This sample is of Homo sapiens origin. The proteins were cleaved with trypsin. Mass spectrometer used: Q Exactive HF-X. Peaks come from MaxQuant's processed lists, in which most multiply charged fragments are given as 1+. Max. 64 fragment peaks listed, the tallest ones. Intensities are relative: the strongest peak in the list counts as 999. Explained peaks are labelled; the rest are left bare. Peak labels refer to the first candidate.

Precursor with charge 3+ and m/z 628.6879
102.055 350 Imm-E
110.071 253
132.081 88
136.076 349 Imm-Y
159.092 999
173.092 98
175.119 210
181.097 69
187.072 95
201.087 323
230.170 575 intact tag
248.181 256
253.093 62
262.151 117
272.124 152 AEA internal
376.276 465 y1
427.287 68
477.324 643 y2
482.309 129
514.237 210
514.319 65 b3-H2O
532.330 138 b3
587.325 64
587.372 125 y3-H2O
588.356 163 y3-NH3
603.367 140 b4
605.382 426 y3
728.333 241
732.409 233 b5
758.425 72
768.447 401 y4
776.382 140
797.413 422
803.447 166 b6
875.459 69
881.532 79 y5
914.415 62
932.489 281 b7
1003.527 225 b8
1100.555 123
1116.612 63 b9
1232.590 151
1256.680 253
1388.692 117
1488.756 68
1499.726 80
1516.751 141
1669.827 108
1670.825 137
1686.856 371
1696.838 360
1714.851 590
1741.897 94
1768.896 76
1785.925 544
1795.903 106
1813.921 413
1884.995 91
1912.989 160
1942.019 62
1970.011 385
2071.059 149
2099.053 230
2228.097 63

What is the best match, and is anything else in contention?
SSK[TMT6plex]AEAEALYQTK[TMT6plex] [99%]